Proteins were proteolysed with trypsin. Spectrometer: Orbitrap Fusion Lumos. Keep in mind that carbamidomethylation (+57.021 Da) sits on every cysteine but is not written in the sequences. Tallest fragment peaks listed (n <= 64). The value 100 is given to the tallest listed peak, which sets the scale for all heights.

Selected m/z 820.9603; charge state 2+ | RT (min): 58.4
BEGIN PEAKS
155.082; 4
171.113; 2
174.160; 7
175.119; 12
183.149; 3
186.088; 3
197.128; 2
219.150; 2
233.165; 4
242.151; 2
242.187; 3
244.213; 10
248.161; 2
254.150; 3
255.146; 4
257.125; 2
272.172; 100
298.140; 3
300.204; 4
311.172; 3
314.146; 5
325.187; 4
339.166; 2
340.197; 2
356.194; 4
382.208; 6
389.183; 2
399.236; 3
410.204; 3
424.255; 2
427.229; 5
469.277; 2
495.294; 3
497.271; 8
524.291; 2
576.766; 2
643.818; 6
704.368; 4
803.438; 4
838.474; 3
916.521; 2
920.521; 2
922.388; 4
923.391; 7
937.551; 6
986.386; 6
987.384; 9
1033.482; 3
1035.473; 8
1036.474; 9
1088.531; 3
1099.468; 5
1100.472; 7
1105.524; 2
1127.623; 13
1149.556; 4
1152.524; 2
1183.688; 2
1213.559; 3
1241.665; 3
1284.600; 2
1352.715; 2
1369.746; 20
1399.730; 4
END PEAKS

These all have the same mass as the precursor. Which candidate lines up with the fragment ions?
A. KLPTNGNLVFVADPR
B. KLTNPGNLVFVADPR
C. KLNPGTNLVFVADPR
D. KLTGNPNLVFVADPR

D - KLTGNPNLVFVADPR.

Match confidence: confident
Ions assigned: 175.119 -> y1, 242.187 -> b2, 255.146 -> y2-NH3, 272.172 -> y2, 325.187 -> PNL internal, 424.255 -> PNLV internal, 469.277 -> b9++, 497.271 -> b5-NH3, 704.368 -> y6, 803.438 -> y7, 838.474 -> b8, 916.521 -> y8, 920.521 -> b9-NH3, 937.551 -> b9, 1127.623 -> y10, 1183.688 -> b11, 1241.665 -> y11, 1352.715 -> b13-NH3, 1369.746 -> b13, 1399.730 -> y13
Likely interfering peptide: LGANAILGCSM(ox)SICR, charge 2, m/z 819.89; its peaks: 171.113 -> b2, 242.151 -> b3, 356.194 -> b4, 427.229 -> b5, 986.386 -> y8, 1099.468 -> y9